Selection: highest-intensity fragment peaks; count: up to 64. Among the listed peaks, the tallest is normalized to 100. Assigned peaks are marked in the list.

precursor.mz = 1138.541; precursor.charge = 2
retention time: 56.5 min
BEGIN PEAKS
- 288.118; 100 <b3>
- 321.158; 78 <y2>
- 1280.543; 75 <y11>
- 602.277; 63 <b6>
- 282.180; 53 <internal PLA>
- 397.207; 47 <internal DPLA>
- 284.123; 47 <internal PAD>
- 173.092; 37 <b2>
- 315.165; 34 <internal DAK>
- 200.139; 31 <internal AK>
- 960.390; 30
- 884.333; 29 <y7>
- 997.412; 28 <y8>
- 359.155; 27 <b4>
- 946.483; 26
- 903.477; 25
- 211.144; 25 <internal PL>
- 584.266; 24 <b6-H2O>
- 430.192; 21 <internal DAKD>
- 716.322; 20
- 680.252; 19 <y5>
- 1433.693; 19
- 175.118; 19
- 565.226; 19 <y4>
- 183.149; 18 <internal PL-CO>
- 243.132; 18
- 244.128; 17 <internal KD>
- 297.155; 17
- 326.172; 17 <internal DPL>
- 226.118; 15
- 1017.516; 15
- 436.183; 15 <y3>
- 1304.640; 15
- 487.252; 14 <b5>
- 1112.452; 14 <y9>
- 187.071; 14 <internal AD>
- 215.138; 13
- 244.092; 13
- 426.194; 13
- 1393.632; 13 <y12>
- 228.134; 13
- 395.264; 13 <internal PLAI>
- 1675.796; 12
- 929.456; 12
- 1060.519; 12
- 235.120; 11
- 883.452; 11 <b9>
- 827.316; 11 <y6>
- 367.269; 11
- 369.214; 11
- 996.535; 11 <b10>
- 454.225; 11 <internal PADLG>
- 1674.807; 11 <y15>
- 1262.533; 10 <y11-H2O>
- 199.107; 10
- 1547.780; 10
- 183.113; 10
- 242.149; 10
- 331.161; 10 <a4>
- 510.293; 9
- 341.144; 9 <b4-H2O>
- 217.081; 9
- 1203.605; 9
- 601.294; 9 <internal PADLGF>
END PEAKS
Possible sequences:
#1 TADAKDPLAIPADLGFDEDC(+71.04)K: likely, 75%
#2 something else: long shot, 25%

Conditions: Cleaved with trypsin. Dissociation method: HCD.